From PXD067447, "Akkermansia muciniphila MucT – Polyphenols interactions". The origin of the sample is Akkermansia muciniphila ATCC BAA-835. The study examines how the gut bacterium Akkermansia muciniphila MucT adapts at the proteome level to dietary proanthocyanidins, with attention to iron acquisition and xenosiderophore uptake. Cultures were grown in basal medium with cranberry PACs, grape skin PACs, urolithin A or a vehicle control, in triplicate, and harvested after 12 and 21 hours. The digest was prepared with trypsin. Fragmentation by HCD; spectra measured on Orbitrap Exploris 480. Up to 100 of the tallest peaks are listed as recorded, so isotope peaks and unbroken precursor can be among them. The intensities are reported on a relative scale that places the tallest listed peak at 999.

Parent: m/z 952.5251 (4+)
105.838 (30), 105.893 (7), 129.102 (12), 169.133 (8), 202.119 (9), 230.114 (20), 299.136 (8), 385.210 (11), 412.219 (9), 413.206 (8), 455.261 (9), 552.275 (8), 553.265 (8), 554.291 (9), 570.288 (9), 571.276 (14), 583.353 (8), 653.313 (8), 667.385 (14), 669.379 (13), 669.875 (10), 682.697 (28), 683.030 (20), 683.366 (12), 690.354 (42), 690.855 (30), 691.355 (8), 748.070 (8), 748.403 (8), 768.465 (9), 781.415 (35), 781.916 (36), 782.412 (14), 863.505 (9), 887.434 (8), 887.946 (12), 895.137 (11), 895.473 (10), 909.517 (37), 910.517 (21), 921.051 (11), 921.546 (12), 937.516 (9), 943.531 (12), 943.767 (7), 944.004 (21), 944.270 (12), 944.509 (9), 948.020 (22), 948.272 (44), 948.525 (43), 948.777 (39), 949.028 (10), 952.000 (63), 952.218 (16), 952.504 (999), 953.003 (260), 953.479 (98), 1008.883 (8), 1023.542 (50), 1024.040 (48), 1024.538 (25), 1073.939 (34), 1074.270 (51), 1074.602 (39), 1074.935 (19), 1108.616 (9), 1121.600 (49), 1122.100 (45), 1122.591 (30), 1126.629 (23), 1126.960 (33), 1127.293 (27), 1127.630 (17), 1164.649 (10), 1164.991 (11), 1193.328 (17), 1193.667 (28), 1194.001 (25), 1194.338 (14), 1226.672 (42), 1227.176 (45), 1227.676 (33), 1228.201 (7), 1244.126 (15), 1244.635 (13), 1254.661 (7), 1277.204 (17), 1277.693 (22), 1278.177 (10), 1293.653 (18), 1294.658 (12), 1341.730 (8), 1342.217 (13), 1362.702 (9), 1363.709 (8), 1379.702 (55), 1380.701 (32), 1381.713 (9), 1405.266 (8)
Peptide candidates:
#1 QTSIGTPVTIQKTPLPVPEAQKIPPAQQQESGGRKP | probable
Molecular formula: C167H280N48O53 | Mass error: +0.6 ppm | Explained intensity: 35% | Bond coverage: 9 of 35 | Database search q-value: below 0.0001 | Protein match: ErfK/YbiS/YcfS/YnhG family protein (Amuc_0820, B2UQB8) | Protein positions: 208-243 | Taxon: Akkermansia muciniphila
Peak assignments: 1379.702 -> y13, 690.354 -> y13 2+, 1023.542 -> y19 2+, 682.697 -> y19 3+, 1121.600 -> y21 2+, 748.070 -> y21 3+, 1226.672 -> y23 2+, 1277.204 -> y24 2+, 1405.266 -> y26 2+, 1073.939 -> y30 3+, 1193.328 -> y34 3+, 230.114 -> b2, 1126.629 -> b11, 299.136 -> b3-H2O, 412.219 -> b4-H2O, 413.206 -> b4-NH3, 570.288 -> b6-H2O, 571.276 -> b6-NH3, 669.379 -> b13-H2O 2+, 202.119 -> a2, 948.020 -> precursor-H2O 4+, 948.272 -> precursor-NH3 4+, 455.261 -> internal QKTP, 554.291 -> internal PEAQK, 669.875 -> b13-H2O 2+ isotope, 683.030 -> y19 3+ isotope, 683.366 -> y19 3+ 2nd isotope, 690.855 -> y13 2+ isotope, 691.355 -> y13 2+ 2nd isotope, 748.403 -> y21 3+ isotope, 948.525 -> precursor-NH3 4+ isotope, 948.777 -> precursor-NH3 4+ 2nd isotope, 949.028 -> precursor-NH3 4+ 3rd isotope, 1024.040 -> y19 2+ isotope, 1024.538 -> y19 2+ 2nd isotope, 1074.270 -> y30 3+ isotope, 1074.602 -> y30 3+ 2nd isotope, 1074.935 -> y30 3+ 3rd isotope, 1122.100 -> y21 2+ isotope, 1127.630 -> b11 isotope, 1193.667 -> y34 3+ isotope, 1194.001 -> y34 3+ 2nd isotope, 1194.338 -> y34 3+ 3rd isotope, 1227.176 -> y23 2+ isotope, 1227.676 -> y23 2+ 2nd isotope, 1380.701 -> y13 isotope, 1381.713 -> y13 2nd isotope